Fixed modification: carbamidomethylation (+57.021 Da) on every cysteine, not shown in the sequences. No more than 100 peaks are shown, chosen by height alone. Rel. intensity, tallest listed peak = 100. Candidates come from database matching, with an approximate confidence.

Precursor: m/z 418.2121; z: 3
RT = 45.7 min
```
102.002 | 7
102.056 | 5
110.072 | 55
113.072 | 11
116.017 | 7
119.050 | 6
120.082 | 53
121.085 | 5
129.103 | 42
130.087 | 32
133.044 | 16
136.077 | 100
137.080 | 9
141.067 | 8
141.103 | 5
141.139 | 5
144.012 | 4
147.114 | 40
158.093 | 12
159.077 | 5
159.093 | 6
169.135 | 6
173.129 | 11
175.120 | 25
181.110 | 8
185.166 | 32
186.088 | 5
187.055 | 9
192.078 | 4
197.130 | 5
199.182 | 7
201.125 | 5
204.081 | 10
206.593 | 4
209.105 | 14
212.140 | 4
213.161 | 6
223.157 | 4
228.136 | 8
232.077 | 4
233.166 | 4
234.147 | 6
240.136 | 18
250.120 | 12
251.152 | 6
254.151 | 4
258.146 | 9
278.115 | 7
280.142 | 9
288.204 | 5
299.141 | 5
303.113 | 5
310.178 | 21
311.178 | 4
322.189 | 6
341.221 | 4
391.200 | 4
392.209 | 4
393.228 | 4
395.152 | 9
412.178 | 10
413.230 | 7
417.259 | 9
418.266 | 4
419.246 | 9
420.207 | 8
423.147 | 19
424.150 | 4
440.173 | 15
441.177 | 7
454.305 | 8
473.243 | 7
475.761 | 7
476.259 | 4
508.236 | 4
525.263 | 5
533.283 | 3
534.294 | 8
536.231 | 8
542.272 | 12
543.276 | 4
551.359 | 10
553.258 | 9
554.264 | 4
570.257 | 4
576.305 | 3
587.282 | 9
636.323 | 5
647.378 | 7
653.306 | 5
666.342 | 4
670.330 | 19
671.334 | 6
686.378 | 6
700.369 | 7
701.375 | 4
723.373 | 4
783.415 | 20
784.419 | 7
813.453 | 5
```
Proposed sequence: CAAHLINYYK
Reliability: 99%
Modifications: only the fixed ones | Elemental formula: C57H85N15O15S | Calculated mass: 1251.6070 Da | Precursor error: +5.9 ppm | Matched intensity: 45% | Cleavages seen: 8 of 9 | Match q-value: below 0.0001 | Organism: Candida albicans | Neutral mass: 1251.614 Da | Order not shown by the fragments: C1-A2
Peak annotations: 110.07 is Imm-H, 129.10 is y1-H2O, 130.09 is y1-NH3, 133.04 is a1, 136.08 is Imm-Y, 137.08 is Imm-Y+i, 147.11 is y1, 204.08 is a2, 232.08 is b2, 280.14 is internal-AAH, 303.11 is b3, 310.18 is y2, 311.18 is y2+i, 322.19 is internal-AHL, 341.22 is internal-LIN, 391.20 is internal-INY, 393.23 is internal-AAHL, 412.18 is a4, 440.17 is b4, 441.18 is internal-NYY, 473.24 is y3, 475.76 is y7²⁺, 476.26 is y7²⁺+i, 525.26 is a5, 553.26 is b5, 554.26 is internal-INYY, 570.26 is y4-NH3, 587.28 is y4, 666.34 is b6, 700.37 is y5, 701.38 is y5+i, 813.45 is y6
Likely interfering peptide: LVGTVLQETHR, charge 3, m/z 418.24; its peaks: 175.12 is y1, 213.16 is b2, 413.23 is y3, 542.27 is y4, 670.33 is y5, 783.42 is y6

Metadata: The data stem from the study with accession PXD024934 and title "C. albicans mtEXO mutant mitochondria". Organism of origin: Candida albicans. The sample: material: isolated mitochondria; extract: FASP trypsin digest. Peptides were generated by digestion with trypsin. MS/MS on LTQ Orbitrap Elite, fragmentation by HCD.